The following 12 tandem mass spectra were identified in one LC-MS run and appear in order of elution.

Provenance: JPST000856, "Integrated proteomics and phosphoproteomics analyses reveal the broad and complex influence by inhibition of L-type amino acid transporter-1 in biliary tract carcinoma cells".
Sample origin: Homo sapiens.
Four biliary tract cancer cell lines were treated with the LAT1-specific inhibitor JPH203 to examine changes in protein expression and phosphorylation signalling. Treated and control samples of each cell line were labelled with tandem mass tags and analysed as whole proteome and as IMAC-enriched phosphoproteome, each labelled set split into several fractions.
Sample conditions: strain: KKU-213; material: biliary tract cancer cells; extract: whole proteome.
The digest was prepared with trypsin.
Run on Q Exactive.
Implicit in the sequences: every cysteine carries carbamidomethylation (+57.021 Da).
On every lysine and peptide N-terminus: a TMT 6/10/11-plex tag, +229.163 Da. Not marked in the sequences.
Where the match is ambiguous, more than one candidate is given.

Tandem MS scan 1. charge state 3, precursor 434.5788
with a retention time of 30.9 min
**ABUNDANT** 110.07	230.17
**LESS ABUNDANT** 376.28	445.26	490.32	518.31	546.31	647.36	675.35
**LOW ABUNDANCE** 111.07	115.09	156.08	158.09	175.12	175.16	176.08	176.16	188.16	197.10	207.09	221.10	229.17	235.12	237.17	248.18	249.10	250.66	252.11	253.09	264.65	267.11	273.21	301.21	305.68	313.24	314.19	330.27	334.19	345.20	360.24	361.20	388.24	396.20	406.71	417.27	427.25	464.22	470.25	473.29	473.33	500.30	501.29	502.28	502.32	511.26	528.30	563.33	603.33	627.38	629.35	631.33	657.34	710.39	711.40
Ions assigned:
m/z 110.07: immonium H
m/z 230.17: whole tag
m/z 490.32: y2
m/z 376.28: y1
m/z 675.35: b5
m/z 546.31: b4
m/z 647.36: a5
m/z 518.31: a4
m/z 445.26: b3
m/z 528.30: b4-H2O
m/z 301.21: b1
m/z 388.24: b2
m/z 473.29: y2-NH3
m/z 627.38: y3
m/z 273.21: a1
m/z 249.10: internal-EH-H2O
m/z 314.19: y3(2+)
m/z 657.34: b5-H2O
m/z 252.11: internal-HN
m/z 417.27: a3
m/z 406.71: b6(2+)
m/z 360.24: a2
m/z 305.68: y3-NH3(2+)
m/z 267.11: internal-EH
m/z 427.25: b3-H2O
Sequence: ASGTEHNK (confident)
Modified residues: only the fixed ones
Molecular formula: C49[13C]8H94N14[15N]2O18
Calculated monoisotopic mass: 1300.7141 Da
Share of listed intensity explained: 82%
Protein match: RNA exonuclease 4 (REXO4, Q9GZR2)
Residues: 149-156
Measured neutral mass: 1300.715 Da

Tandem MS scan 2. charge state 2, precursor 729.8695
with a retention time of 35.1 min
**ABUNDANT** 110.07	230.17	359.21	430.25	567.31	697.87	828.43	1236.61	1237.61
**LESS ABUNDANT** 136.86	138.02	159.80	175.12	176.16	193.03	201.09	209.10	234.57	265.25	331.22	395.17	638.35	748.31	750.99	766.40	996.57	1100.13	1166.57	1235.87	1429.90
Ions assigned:
m/z 359.21: b1
m/z 697.87: parent-CH4SO(2+)
m/z 567.31: b3
m/z 230.17: whole tag
m/z 430.25: b2
m/z 110.07: immonium H
m/z 828.43: y8-CH4SO
m/z 331.22: a1
m/z 638.35: b4
m/z 766.40: b5
m/z 175.12: y1
Sequence: EAHAQSIGM[+15.9949]NR (confident)
Modified residues: oxidation on M9
Molecular formula: C56[13C]4H100N19[15N]O20S
Calculated monoisotopic mass: 1457.7248 Da
Share of listed intensity explained: 51%
Protein match: DNA replication licensing factor MCM3 (MCM3, P25205)
Residues: 757-767
Measured neutral mass: 1457.724 Da

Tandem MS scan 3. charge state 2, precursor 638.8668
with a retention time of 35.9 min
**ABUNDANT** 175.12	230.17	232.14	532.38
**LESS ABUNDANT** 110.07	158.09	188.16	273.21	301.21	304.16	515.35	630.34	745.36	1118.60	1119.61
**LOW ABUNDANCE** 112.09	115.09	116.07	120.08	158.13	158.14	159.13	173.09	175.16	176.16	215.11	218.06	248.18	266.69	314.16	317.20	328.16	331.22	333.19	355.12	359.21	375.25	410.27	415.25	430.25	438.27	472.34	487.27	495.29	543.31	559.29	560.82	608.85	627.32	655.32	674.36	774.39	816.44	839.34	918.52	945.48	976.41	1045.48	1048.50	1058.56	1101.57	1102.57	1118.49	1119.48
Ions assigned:
m/z 230.17: whole tag
m/z 175.12: y1
m/z 532.38: y2
m/z 745.36: b5
m/z 158.09: y1-NH3
m/z 515.35: y2-NH3
m/z 331.22: a1
m/z 359.21: b1
m/z 559.29: b3
m/z 112.09: immonium R-NH3
m/z 918.52: y6
m/z 430.25: b2
Sequence: EAEADKR (confident)
Modified residues: only the fixed ones
Molecular formula: C48[13C]8H95N13[15N]2O18
Calculated monoisotopic mass: 1275.7189 Da
Share of listed intensity explained: 39%
Protein match: Laminin subunit alpha-3 (LAMA3, Q16787)
Residues: 1991-1997
Measured neutral mass: 1275.719 Da
Apparently also in the isolation window: GQAGSVSESAR/2 at m/z 639.34, with y3 333.19, b2 415.25, b4 543.31, b5 630.34, b7 816.44, b8 945.48

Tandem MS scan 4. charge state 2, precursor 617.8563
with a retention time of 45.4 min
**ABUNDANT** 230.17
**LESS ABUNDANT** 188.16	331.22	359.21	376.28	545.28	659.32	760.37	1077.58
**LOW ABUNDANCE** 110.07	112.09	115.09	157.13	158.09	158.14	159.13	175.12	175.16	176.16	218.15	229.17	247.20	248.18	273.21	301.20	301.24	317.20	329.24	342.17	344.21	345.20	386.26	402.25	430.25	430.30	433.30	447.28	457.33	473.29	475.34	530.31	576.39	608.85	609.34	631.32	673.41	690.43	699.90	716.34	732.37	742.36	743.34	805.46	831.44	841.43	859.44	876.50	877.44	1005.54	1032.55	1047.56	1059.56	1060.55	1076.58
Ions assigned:
m/z 230.17: whole tag
m/z 545.28: b3
m/z 376.28: y1
m/z 359.21: b1
m/z 760.37: b5
m/z 331.22: a1
m/z 659.32: b4
m/z 690.43: y4
m/z 732.37: a5
m/z 475.34: y2
m/z 430.25: b2
m/z 576.39: y3
m/z 876.50: y6
m/z 402.25: a2
m/z 742.36: b5-H2O
m/z 805.46: y5
m/z 859.44: b6
m/z 831.44: a6
m/z 608.85: parent-H2O(2+)
m/z 631.32: a4
m/z 673.41: y4-NH3
m/z 457.33: y2-H2O
m/z 743.34: b5-NH3
m/z 841.43: b6-H2O
m/z 609.34: parent-NH3(2+)
Sequence: EADNTVK (confident)
Modified residues: only the fixed ones
Molecular formula: C47[13C]8H93N11[15N]2O18
Calculated monoisotopic mass: 1233.6971 Da
Share of listed intensity explained: 67%
Protein match: Ephrin-B1 (EFNB1, P98172)
Residues: 184-190
Measured neutral mass: 1233.698 Da

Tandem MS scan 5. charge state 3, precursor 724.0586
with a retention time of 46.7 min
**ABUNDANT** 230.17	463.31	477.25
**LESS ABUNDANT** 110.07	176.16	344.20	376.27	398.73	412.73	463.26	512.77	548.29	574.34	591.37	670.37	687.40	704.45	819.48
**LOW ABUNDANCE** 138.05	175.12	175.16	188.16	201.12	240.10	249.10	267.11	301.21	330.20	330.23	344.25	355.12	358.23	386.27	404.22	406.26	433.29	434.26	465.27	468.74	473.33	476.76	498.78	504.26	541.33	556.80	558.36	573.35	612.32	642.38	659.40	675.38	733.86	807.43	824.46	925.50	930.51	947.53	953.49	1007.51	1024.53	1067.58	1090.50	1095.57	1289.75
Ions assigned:
m/z 230.17: whole tag
m/z 477.25: b6(2+)
m/z 463.31: y2
m/z 512.77: b7(2+)
m/z 110.07: immonium H
m/z 376.27: y1
m/z 591.37: y3
m/z 412.73: b5(2+)
m/z 670.37: b4-NH3
m/z 704.45: y4
m/z 344.20: b4(2+)
m/z 687.40: b4
m/z 548.29: b8(2+)
m/z 574.34: y3-NH3
m/z 819.48: y5
m/z 733.86: b11(2+)
m/z 404.22: b5-NH3(2+)
m/z 504.26: b7-NH3(2+)
m/z 612.32: b9(2+)
m/z 468.74: b6-NH3(2+)
m/z 953.49: b6
m/z 947.53: y6
m/z 824.46: b5
m/z 807.43: b5-NH3
m/z 659.40: a4
m/z 1095.57: b8
m/z 925.50: a6
m/z 541.33: b3-NH3
m/z 1024.53: b7
m/z 386.27: b1
m/z 1007.51: b7-NH3
m/z 930.51: y6-NH3
m/z 267.11: internal-EH
m/z 573.35: y3-H2O
m/z 249.10: internal-EH-H2O
m/z 558.36: b3
Sequence: RTAEHEAAQQDLQSK (confident)
Modified residues: only the fixed ones
Molecular formula: C85[13C]8H154N26[15N]2O31
Calculated monoisotopic mass: 2169.1544 Da
Share of listed intensity explained: 74%
Protein match: Kinectin (KTN1, Q86UP2)
Residues: 507-521
Measured neutral mass: 2169.154 Da

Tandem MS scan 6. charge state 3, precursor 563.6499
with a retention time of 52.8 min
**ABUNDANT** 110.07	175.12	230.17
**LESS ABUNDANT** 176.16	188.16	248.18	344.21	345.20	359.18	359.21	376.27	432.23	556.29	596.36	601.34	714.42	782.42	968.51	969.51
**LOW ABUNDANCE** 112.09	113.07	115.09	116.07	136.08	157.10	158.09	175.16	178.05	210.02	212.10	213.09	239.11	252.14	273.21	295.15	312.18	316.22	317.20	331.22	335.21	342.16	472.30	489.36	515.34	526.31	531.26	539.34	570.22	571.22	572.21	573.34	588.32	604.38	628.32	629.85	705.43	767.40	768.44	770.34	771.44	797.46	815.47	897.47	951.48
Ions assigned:
m/z 230.17: whole tag
m/z 376.27: y1
m/z 601.34: y8(2+)
m/z 344.21: y4-H2O(2+)
m/z 489.36: y2
m/z 629.85: y9(2+)
m/z 112.09: immonium R-NH3
m/z 604.38: y3
m/z 705.43: y4
m/z 317.20: b1
Sequence: SNGRPNETDIK (probable)
Modified residues: only the fixed ones
Molecular formula: C65[13C]8H123N19[15N]2O24
Calculated monoisotopic mass: 1687.9259 Da
Share of listed intensity explained: 26%
Protein match: DNA (cytosine-5)-methyltransferase 1 (DNMT1, P26358)
Residues: 1005-1015
Measured neutral mass: 1687.928 Da

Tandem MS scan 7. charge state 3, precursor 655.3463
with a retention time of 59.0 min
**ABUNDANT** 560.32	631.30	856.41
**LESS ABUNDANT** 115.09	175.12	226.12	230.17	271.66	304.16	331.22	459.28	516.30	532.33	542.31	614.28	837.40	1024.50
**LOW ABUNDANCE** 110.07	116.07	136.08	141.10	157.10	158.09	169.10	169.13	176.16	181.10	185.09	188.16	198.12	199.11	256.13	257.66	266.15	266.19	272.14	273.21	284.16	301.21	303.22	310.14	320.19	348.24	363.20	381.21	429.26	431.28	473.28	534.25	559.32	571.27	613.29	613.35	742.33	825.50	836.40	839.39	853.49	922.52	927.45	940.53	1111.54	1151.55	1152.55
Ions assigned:
m/z 560.32: b3
m/z 631.30: y5
m/z 856.41: y7
m/z 459.28: b2
m/z 230.17: whole tag
m/z 542.31: b3-H2O
m/z 175.12: y1
m/z 226.12: internal-PQ
m/z 1024.50: y9
m/z 532.33: a3
m/z 304.16: y2
m/z 331.22: b1
m/z 614.28: y5-NH3
m/z 198.12: internal-PQ-CO
m/z 927.45: y8
m/z 825.50: a6
m/z 1111.54: y10
m/z 185.09: internal-SP
m/z 141.10: internal-PA-CO
m/z 940.53: b7
m/z 922.52: b7-H2O
m/z 381.21: internal-PPVS
m/z 158.09: y1-NH3
m/z 853.49: b6
m/z 157.10: internal-SP-CO
m/z 169.10: internal-PA
m/z 742.33: y6-NH3
m/z 199.11: internal-TP
m/z 431.28: a2
m/z 534.25: y4
m/z 613.29: y5-H2O
m/z 266.15: internal-PAP
m/z 303.22: a1
m/z 839.39: y7-NH3
m/z 181.10: internal-TP-H2O
m/z 256.13: internal-SPA
m/z 284.16: internal-PVS
Sequence: TQTPPVSPAPQPTEER (confident)
Modified residues: only the fixed ones
Molecular formula: C82[13C]4H139N22[15N]O29
Calculated monoisotopic mass: 1963.0214 Da
Share of listed intensity explained: 73%
Protein match: Src substrate cortactin (CTTN, Q14247)
Residues: 399-414
Measured neutral mass: 1963.017 Da

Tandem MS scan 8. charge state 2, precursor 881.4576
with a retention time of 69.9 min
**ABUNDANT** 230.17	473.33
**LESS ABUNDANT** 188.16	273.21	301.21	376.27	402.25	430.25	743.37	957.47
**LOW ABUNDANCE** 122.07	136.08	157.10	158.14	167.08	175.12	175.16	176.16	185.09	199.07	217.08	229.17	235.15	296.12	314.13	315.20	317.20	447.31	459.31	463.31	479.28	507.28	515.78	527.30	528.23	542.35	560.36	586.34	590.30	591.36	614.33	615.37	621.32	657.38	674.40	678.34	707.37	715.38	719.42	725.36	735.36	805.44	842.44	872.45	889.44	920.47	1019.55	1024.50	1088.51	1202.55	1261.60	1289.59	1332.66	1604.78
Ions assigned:
m/z 230.17: whole tag
m/z 473.33: y2
m/z 430.25: b2
m/z 301.21: b1
m/z 402.25: a2
m/z 957.47: b7
m/z 273.21: a1
m/z 376.27: y1
m/z 743.37: b5
m/z 560.36: y3
m/z 805.44: y5
m/z 715.38: a5
m/z 1332.66: y10
m/z 1202.55: b9
m/z 674.40: y4
m/z 920.47: y6
m/z 842.44: b6
m/z 614.33: b4
m/z 528.23: internal-PSEVD
m/z 527.30: b3
m/z 314.13: internal-EPS
m/z 185.09: internal-PS
m/z 296.12: internal-EPS-H2O
m/z 1019.55: y7
m/z 217.08: internal-SE
m/z 586.34: a4
m/z 725.36: b5-H2O
m/z 157.10: internal-PS-CO
m/z 1261.60: a10
m/z 1289.59: b10
m/z 657.38: y4-NH3
m/z 199.07: internal-SE-H2O
m/z 1088.51: b8
m/z 167.08: internal-PS-H2O
m/z 542.35: y3-H2O
m/z 872.45: parent-H2O(2+)
Sequence: AEPSEVDMNSPK (confident)
Modified residues: only the fixed ones
Molecular formula: C69[13C]8H126N16[15N]2O26S
Calculated monoisotopic mass: 1760.9020 Da
Share of listed intensity explained: 79%
Protein match: Nucleolar RNA helicase 2 (DDX21, Q9NR30)
Residues: 62-73
Measured neutral mass: 1760.901 Da

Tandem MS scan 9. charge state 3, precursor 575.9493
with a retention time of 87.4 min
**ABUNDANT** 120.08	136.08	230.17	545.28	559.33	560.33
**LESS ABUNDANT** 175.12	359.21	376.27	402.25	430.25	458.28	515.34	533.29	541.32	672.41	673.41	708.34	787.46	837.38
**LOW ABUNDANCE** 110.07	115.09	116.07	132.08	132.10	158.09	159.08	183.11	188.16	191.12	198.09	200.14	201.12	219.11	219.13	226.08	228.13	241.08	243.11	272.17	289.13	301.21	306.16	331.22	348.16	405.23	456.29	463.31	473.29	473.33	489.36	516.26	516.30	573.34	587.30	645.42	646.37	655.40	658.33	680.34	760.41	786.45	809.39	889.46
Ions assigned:
m/z 545.28: b3
m/z 136.08: immonium Y
m/z 230.17: whole tag
m/z 175.12: y1
m/z 402.25: a2
m/z 708.34: b4
m/z 533.29: y4
m/z 430.25: b2
m/z 837.38: b5
m/z 646.37: y5
m/z 405.23: y3
m/z 301.21: b1
m/z 289.13: y2-NH3
m/z 158.09: y1-NH3
m/z 306.16: y2
m/z 760.41: y6
m/z 516.26: y4-NH3
m/z 680.34: a4
m/z 809.39: a5
m/z 889.46: y7
Sequence: AEDYEENLQVMR (confident)
Modified residues: only the fixed ones
Molecular formula: C70[13C]4H117N18[15N]O26S
Calculated monoisotopic mass: 1724.8242 Da
Share of listed intensity explained: 42%
Protein match: Kinesin-like protein KIF23 (KIF23, Q02241)
Residues: 417-428
Measured neutral mass: 1724.826 Da

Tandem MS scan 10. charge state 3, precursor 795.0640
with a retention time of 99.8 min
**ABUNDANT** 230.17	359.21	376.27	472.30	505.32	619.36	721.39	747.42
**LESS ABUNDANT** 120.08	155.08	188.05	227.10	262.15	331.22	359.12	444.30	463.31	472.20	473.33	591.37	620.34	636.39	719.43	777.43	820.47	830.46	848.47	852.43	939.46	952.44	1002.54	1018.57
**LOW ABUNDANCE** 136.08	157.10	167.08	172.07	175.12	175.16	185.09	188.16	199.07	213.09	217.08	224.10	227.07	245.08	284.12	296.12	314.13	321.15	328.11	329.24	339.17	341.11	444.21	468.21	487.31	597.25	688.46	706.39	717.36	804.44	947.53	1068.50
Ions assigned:
m/z 230.17: whole tag
m/z 747.42: b4
m/z 376.27: y1
m/z 472.30: b2
m/z 619.36: b3
m/z 505.32: y2
m/z 359.21: b1
m/z 721.39: y4
m/z 848.47: b5
m/z 620.34: y3
m/z 939.46: y6
m/z 155.08: internal-PG
m/z 820.47: a5
m/z 719.43: a4
m/z 830.46: b5-H2O
m/z 852.43: y5
m/z 444.30: a2
m/z 1002.54: b7
m/z 120.08: immonium F
m/z 591.37: a3
m/z 331.22: a1
m/z 227.07: internal-DE-H2O
m/z 185.09: internal-PS
m/z 167.08: internal-PS-H2O
m/z 157.10: internal-PS-CO
m/z 296.12: internal-PSE-H2O
m/z 597.25: internal-PGPSEE
m/z 487.31: y2-H2O
m/z 1068.50: y7
m/z 217.08: internal-SE
m/z 314.13: internal-PSE
m/z 199.07: internal-SE-H2O
m/z 245.08: internal-DE
m/z 339.17: internal-PGPS
m/z 468.21: internal-PGPSE
Sequence: ELFQTPGPSEESMTDEK (confident)
Modified residues: only the fixed ones
Molecular formula: C97[13C]8H165N21[15N]2O37S
Calculated monoisotopic mass: 2382.1667 Da
Share of listed intensity explained: 70%
Protein match: Proliferation marker protein Ki-67 (MKI67, P46013)
Residues: 1107-1123
Measured neutral mass: 2382.170 Da

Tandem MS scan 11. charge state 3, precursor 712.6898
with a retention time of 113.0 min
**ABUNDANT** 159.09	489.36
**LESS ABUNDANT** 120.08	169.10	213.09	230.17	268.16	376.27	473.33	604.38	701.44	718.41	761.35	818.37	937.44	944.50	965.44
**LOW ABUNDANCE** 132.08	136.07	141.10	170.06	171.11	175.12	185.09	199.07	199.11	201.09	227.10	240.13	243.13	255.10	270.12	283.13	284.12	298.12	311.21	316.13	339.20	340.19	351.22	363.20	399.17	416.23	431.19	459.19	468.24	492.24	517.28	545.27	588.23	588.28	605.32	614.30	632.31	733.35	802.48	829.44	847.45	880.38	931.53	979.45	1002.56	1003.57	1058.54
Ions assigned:
m/z 818.37: b6
m/z 120.08: immonium F
m/z 944.50: y8
m/z 230.17: whole tag
m/z 937.44: a7
m/z 761.35: b5
m/z 965.44: b7
m/z 718.41: y6
m/z 545.27: b3
m/z 632.31: b4
m/z 847.45: y7
m/z 175.12: y1
m/z 340.19: internal-PEL
m/z 605.32: y5
m/z 733.35: a5
m/z 416.23: b2
m/z 363.20: y3
m/z 614.30: b4-H2O
m/z 492.24: y4
m/z 517.28: a3
m/z 1058.54: y9
m/z 829.44: y7-H2O
Sequence: GEESEGFLNPELLETSR (probable)
Modified residues: only the fixed ones
Molecular formula: C89[13C]4H147N22[15N]O34
Calculated monoisotopic mass: 2135.0585 Da
Share of listed intensity explained: 36%
Protein match: E3 ubiquitin-protein ligase RBBP6 (RBBP6, Q7Z6E9)
Residues: 942-958
Measured neutral mass: 2135.048 Da

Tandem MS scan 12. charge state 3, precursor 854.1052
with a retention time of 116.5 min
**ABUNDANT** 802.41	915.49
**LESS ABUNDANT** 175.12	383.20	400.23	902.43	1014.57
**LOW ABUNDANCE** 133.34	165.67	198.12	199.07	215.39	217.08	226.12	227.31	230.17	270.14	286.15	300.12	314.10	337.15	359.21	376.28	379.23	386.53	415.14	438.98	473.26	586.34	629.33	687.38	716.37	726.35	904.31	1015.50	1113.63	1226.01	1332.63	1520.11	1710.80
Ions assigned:
m/z 802.41: b5
m/z 915.49: b6
m/z 400.23: y3
m/z 902.43: y8
m/z 175.12: y1
m/z 1014.57: b7
m/z 383.20: y3-NH3
m/z 226.12: internal-QP
m/z 716.37: y6
m/z 473.26: b2
m/z 586.34: b3
m/z 217.08: internal-TD
m/z 230.17: whole tag
m/z 1113.63: b8
m/z 629.33: y5
m/z 359.21: b1
m/z 1332.63: y12
m/z 687.38: b4
m/z 286.15: y2-NH3
m/z 199.07: internal-TD-H2O
m/z 1015.50: y9
m/z 198.12: internal-QP-CO
Sequence: ENLTDLVVDTDTLGESTQPQR (confident)
Modified residues: only the fixed ones
Molecular formula: C104[13C]4H179N28[15N]O42
Calculated monoisotopic mass: 2559.2867 Da
Share of listed intensity explained: 82%
Protein match: Mediator of DNA damage checkpoint protein 1 (MDC1, Q14676)
Residues: 643-663
Measured neutral mass: 2559.294 Da